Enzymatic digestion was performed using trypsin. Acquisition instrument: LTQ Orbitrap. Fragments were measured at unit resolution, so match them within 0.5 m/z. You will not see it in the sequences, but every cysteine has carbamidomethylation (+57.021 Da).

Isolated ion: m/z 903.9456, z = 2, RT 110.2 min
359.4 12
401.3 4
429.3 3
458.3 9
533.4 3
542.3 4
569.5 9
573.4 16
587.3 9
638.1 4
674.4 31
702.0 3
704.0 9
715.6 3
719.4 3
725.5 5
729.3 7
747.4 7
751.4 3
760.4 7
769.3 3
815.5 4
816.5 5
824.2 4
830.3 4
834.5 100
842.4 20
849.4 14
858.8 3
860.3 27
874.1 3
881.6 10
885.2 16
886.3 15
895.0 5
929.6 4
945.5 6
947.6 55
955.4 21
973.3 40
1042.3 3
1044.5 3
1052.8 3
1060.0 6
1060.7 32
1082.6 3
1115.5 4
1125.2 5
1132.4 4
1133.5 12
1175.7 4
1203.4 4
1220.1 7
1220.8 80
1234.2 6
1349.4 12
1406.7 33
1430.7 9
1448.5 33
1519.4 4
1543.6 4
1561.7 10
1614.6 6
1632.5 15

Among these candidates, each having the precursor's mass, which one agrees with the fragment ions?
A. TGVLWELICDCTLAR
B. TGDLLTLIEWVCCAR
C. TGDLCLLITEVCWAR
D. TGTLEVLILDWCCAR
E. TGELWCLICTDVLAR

Answer: E, TGELWCLICTDVLAR. Series b and y, matched ions: 5 for A, 2 for B, 3 for C, 2 for D and 23 for E.

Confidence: 0.99
What each peak is:
- 359.4: y3
- 401.3: b4
- 458.3: y4
- 569.5: b5-H2O
- 573.4: y5
- 587.3: b5
- 674.4: y6
- 704.0: y11^2+
- 719.4: a6
- 729.3: b6-H2O
- 747.4: b6
- 760.4: y12^2+
- 834.5: y7
- 842.4: b7-H2O
- 860.3: b7
- 895.0: precursor-H2O^2+
- 929.6: y8-H2O
- 945.5: a8
- 947.6: y8
- 955.4: b8-H2O
- 973.3: b8
- 1060.7: y9
- 1115.5: b9-H2O
- 1133.5: b9
- 1220.8: y10
- 1349.4: b11
- 1406.7: y11
- 1430.7: b12-H2O
- 1448.5: b12
- 1543.6: b13-H2O
- 1561.7: b13
- 1632.5: b14